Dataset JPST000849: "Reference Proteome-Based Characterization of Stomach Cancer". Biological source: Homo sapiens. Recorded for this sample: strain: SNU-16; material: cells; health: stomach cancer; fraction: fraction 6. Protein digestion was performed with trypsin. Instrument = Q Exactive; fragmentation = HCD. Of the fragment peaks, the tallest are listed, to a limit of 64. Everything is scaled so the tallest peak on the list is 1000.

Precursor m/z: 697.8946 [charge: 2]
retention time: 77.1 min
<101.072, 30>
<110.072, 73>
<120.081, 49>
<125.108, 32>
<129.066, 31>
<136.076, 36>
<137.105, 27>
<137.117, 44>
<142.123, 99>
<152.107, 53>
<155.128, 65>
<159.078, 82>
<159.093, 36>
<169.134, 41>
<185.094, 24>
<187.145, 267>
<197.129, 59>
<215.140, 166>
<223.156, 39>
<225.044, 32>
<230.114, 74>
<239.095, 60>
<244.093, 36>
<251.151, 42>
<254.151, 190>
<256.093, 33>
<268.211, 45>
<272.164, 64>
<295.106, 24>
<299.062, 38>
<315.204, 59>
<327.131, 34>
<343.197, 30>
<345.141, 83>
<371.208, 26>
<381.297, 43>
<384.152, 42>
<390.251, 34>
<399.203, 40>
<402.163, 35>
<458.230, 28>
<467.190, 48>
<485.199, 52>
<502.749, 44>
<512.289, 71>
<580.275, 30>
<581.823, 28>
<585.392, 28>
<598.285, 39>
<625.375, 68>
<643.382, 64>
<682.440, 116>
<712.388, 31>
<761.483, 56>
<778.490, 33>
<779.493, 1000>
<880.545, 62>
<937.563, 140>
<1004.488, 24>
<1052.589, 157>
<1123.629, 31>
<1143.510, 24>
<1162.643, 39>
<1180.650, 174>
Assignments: y1 155.128, y2 268.211, y3 381.297, y5 585.392, y6 682.440, y7 779.493, y7++ 390.251, y8 880.545, y9 937.563, y10 1052.589, y11 1123.629, y12 1180.650, b2 215.140, b3 272.164, b4 343.197, b5 458.230, y1-H2O 137.117, y12-H2O 1162.643, y12-H2O++ 581.823, b2-H2O 197.129, b3-H2O 254.151, b7-H2O 598.285, a2 187.145, a4 315.204, internal GA-CO 101.072, internal GA 129.066, internal TG 159.078, internal TGA 230.114, internal GAD 244.093, internal TGAD 345.141, internal PPGF 399.203, internal PPGFL 512.289, internal PPGFLL 625.375, imm. F 120.081
Putative peptide: LTGADGTPPGFLLK[Label:13C(6)15N(2)] (0.99)
PTMs: a heavy SILAC label on K14
Calculated monoisotopic mass: 1393.7697 Da
Mass error: +3.6 ppm
Share of listed intensity explained: 74%
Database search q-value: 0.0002
Taxon: Homo sapiens
Observed mass: 1393.775 Da
Residues whose order the peaks leave open: L1-T2, G10-F11